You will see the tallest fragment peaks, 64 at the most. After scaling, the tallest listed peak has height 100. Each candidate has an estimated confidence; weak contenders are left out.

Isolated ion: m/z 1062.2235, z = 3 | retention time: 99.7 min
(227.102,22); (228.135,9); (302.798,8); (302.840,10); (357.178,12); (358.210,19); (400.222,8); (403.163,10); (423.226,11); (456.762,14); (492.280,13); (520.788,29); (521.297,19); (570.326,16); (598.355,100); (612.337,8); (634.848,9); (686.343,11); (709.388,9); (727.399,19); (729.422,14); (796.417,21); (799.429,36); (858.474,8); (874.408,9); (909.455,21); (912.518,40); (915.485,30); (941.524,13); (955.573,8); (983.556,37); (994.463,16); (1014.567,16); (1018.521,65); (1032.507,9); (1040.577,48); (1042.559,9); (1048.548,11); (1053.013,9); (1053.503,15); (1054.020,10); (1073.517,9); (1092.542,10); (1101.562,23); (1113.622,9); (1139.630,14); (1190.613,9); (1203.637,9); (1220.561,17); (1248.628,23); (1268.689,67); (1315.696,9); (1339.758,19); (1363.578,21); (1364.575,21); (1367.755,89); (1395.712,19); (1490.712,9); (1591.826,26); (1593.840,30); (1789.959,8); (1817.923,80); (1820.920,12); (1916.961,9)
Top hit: REAESLLLAGVEVPEPVFFC[Carbamidomethyl]TIEPPSVAK
ID confidence: 99%
Not ruled out: -
Modified residues: carbamidomethylation on C20 | Calculated mass: 3183.6526 Da | Precursor error: -1.2 ppm | Matched intensity: 69% | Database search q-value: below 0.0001 | Measured neutral mass: 3183.649 Da | Order not shown by the fragments: R1-L6, P14-E15, P16-V17, T21-I22, P24-K29
Annotation: 227.102: int(PE), 228.135: int(AGV), 357.178: int(AGVE), 400.222: b7^2, 423.226: int(VPEP), 456.762: b8^2, 492.280: b9^2, 520.788: b10^2, 570.326: b11^2, 598.355: y6, 634.848: b12^2, 686.343: b6, 709.388: y7-H2O, 727.399: y7, 796.417: y14^2, 799.429: b7, 909.455: y16^2, 912.518: b8, 941.524: y9, 983.556: b9, 1040.577: b10, 1042.559: b19^2, 1092.542: y20-H2O^2, 1101.562: y10, 1139.630: b11, 1248.628: y11, 1268.689: b12, 1339.758: a13, 1367.755: b13, 1395.712: y12, 1591.826: y14, 1593.840: b15, 1789.959: b17, 1817.923: y16, 1916.961: y17

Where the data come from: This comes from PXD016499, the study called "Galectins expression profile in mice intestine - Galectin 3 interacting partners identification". Origin (species): Mus musculus. Sample details: strain: C57BL/6; material: jejunum enterocytes. Cleavage enzyme: trypsin. Precursors were fragmented using HCD.